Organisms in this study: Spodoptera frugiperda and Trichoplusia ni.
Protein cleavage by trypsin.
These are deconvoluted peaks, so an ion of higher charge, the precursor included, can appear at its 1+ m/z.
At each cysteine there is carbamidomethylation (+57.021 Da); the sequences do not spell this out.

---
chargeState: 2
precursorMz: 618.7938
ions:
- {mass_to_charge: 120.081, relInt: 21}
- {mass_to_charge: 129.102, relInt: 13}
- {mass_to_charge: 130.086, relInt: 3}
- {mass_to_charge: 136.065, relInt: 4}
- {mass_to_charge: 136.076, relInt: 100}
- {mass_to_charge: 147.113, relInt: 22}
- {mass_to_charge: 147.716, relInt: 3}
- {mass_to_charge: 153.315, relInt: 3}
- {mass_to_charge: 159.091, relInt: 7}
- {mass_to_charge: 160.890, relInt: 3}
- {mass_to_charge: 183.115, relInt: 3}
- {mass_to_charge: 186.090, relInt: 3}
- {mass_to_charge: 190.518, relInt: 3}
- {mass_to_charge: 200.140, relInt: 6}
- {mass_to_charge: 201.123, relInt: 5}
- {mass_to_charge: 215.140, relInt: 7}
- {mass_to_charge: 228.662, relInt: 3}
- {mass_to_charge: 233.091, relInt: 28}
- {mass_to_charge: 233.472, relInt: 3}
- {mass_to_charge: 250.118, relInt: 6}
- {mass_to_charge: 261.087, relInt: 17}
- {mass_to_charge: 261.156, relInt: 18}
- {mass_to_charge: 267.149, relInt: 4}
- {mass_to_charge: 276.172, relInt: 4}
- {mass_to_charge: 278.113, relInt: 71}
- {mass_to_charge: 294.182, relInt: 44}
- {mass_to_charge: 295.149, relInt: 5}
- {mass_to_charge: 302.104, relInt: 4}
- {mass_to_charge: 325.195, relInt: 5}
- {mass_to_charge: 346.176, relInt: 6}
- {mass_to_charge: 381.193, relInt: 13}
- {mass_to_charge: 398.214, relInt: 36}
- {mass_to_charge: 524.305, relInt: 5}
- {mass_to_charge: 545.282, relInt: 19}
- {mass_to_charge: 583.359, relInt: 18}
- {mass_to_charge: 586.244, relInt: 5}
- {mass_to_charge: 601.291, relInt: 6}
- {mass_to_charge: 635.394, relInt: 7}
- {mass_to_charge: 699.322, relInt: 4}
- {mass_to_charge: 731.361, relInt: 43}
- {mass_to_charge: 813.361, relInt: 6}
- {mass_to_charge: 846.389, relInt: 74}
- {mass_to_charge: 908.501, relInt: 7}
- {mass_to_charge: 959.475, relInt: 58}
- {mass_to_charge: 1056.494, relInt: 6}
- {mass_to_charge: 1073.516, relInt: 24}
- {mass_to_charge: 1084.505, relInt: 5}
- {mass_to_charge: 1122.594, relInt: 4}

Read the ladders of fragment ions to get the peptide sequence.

Given a precursor m/z of 618.7938 and a charge of 2+, the neutral mass equals 1235.573 Da.

y-ion ladder, read starting at the C-terminus, from H2O plus a proton (19.018):
y1 147.113: +128.095 = K
y2 261.156: +114.043 = N
y3 398.214: +137.058 = H
y4 545.282: +147.068 = F
y5 731.361: +186.079 = W
y6 846.389: +115.028 = D
y7 959.475: +113.086 = L/I
y8 1073.516: +114.041 = N
Mass difference, last y ion to MH+: 163.06 = Y

The matched peptide reads YNIDWFHNK and has a calculated mass of 1235.572 Da. Telling L from I takes more than these masses.

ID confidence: 99%
Marked peaks: 147.11 [y_1] | 261.16 [y_2] | 398.21 [y_3] | 545.28 [y_4] | 731.36 [y_5] | 846.39 [y_6] | 959.48 [y_7] | 1073.52 [y_8] | 278.11 [b_2] | 129.10 [y_1-H2O] | 130.09 [y_1-NH3] | 1056.49 [y_8-NH3] | 261.09 [b_2-NH3] | 250.12 [a_2] | 586.24 [DWFH internal] | 120.08 [imm. F] | 136.08 [imm. Y] | 159.09 [imm. W]